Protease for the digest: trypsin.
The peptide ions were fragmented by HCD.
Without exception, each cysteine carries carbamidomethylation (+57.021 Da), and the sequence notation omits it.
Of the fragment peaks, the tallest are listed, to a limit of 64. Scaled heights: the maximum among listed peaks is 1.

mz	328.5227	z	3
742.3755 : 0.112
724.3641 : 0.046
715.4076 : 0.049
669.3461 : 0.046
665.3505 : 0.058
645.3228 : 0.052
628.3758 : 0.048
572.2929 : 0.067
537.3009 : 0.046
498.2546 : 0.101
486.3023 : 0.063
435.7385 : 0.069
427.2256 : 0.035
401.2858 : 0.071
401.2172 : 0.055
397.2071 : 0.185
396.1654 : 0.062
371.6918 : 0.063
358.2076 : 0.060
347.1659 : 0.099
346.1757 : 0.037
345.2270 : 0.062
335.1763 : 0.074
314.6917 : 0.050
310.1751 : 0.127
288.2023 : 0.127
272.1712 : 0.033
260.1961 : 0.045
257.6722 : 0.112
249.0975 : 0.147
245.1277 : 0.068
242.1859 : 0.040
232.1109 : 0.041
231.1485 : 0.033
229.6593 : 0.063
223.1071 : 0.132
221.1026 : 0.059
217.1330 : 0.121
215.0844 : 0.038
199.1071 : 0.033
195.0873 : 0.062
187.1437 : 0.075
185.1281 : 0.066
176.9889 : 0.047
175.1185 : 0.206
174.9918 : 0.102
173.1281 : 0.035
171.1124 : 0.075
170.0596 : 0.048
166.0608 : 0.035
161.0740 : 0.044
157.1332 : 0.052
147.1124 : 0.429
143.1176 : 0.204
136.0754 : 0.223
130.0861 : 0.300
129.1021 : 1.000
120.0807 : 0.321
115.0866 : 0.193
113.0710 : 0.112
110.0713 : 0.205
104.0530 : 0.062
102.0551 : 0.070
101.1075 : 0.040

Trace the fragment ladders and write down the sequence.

The precursor m/z of 328.5227 at charge 3+ translates to a neutral mass of 982.546 Da.

The y ladder begins at 19.018 (water plus a proton) and is read from the C-terminus:
y1 147.1124: +128.0946 = K
y2 310.1751: +163.0627 = Y
y3 397.2071: +87.0320 = S
y4 498.2546: +101.0475 = T
y5 645.3228: +147.0682 = F
y6 742.3755: +97.0527 = P
Last y ion to whole peptide (MH+): 241.18 = tentatively K + L/I, order unknown

The b-ion series, read from the N-terminus, with a start of 1.007 (one proton):
b2 242.1859: +241.1786 = tentatively K + L/I, order unknown
b4 486.3023: +244.1164 = tentatively F + P, or L/I + M, order unknown

What the steps support is [gap 241.1786]PFTSYK; they leave the rest open.

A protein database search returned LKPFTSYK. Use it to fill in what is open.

- LK: calculated 241.179, observed 241.1786
Whole peptide: calculated 982.549 Da, measured 982.546.

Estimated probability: 0.99
Annotation: 101.1075 = immonium K, 120.0807 = immonium F, 129.1021 = y1-H2O, 130.0861 = y1-NH3, 136.0754 = immonium Y, 147.1124 = y1, 199.1071 = y3++, 242.1859 = b2, 310.1751 = y2, 346.1757 = int(PFT), 371.6918 = y6++, 397.2071 = y3, 427.2256 = y7-NH3++, 435.7385 = y7++, 486.3023 = b4, 498.2546 = y4, 645.3228 = y5, 724.3641 = y6-H2O, 742.3755 = y6